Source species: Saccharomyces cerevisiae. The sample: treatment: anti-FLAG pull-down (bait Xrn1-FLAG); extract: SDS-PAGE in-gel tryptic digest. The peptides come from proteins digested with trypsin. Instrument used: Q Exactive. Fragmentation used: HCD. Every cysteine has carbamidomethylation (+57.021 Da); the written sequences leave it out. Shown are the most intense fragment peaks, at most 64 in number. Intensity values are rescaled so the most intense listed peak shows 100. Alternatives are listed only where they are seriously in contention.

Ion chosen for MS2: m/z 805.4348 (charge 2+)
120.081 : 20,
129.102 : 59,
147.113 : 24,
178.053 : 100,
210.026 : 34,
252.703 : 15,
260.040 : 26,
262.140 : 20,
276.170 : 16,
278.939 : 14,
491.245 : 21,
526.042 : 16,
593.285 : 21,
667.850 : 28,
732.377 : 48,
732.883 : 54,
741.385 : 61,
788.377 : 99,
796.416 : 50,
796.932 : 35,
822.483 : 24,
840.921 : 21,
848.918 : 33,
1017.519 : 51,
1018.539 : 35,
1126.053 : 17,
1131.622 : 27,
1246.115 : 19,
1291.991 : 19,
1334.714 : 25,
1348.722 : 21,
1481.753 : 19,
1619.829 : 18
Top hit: KFGFITKPAETQDK
Match confidence: almost certain
PTMs: none; Precursor error: +2.4 ppm; Matched intensity: 52%; Cleavages seen: 7 of 13; Neutral mass: 1608.855 Da
Ions assigned: 120.081 F immonium | 129.102 y1-H2O | 147.113 y1 | 262.140 y2 | 276.170 b2 | 491.245 y4 | 667.850 y12 2+ | 732.377 b13 2+ | 732.883 b13 2+ iso1 | 741.385 y13 2+ | 788.377 y7 | 822.483 b7 | 1017.519 y9 | 1348.722 b12 | 1481.753 y13